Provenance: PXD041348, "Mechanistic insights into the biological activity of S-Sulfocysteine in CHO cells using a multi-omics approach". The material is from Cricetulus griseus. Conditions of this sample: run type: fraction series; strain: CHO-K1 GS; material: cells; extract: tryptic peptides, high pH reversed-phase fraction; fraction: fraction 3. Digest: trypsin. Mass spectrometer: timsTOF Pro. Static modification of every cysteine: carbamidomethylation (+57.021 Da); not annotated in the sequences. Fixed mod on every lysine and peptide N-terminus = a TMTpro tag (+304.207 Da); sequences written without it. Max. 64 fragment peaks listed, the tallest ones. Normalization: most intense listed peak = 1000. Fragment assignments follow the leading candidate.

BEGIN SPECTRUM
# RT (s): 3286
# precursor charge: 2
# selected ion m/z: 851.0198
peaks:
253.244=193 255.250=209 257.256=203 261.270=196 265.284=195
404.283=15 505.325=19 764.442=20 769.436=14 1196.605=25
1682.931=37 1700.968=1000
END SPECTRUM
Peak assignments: 764.44 (y4)
Rank 1: AEKPDTK (about even)